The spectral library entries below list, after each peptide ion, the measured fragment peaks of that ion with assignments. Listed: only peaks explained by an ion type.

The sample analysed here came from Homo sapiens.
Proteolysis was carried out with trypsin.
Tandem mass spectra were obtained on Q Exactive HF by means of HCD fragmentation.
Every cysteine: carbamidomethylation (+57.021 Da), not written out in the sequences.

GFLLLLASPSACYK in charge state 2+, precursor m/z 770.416
120.08 66 imm(F)
129.10 25 y1-H2O
130.09 13 y1-NH3
136.08 15 imm(Y)
147.11 23 y1
157.13 19 int. LA-CO
177.10 20 a2
185.13 24 int. LA
199.18 18 int. LL-CO
205.10 39 b2
227.18 21 int. LL
233.16 9 int. FL-CO
261.16 10 int. FL
310.18 10 y2
318.18 100 b3
340.26 5 int. LLL
403.27 17 a4
416.16 8 int. PSAC
431.26 48 b4
470.21 28 y3
516.35 21 a5
541.24 12 y4
544.35 18 b5
628.27 6 y5
725.33 67 y6
812.36 66 y7
865.38 8 y8-H2O
883.40 68 y8
996.48 55 y9
1109.57 30 y10
1222.65 13 y11
Certainty: 99%

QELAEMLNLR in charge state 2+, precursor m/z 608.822
175.12 60 y1
230.11 25 a2
240.10 69 b2-H2O
241.08 20 b2-NH3
258.11 41 b2
353.18 18 b3-H2O
354.17 50 b3-NH3
402.25 25 y3
425.20 16 b4-NH3
515.33 36 y4
599.82 80 precursor-H2O++
646.37 73 y5
775.42 65 y6
846.45 100 y7
959.53 78 y8
Certainty: 99%

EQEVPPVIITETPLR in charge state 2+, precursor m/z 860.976
175.12 18 y1
240.10 48 b2-H2O
241.08 6 b2-NH3
258.11 15 b2
288.20 4 y2
294.18 7 int. VPP
369.14 47 b3-H2O
385.25 3 y3
387.15 31 b3
407.27 5 int. PPVI
468.21 4 b4-H2O
486.30 5 y4
520.35 3 int. PPVII
569.85 6 y10++
618.37 73 y11++
716.40 9 y6
829.48 8 y7
942.56 11 y8
1138.68 11 y10
1235.74 100 y11
1463.84 6 y13
Certainty: 99%

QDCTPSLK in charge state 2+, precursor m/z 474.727
129.10 100 y1-H2O
130.09 28 y1-NH3
133.04 16 imm(C(cam))
147.11 38 y1
214.13 10 y4-NH3++
216.10 9 a2
226.08 7 b2-H2O
227.07 10 b2-NH3
244.09 9 b2
260.20 9 y2
347.23 7 y3
387.10 7 b3-NH3
444.28 34 y4
465.72 17 precursor-H2O++
545.33 9 y5
671.25 7 b6-H2O
705.36 8 y6
820.40 4 y7
Certainty: 99%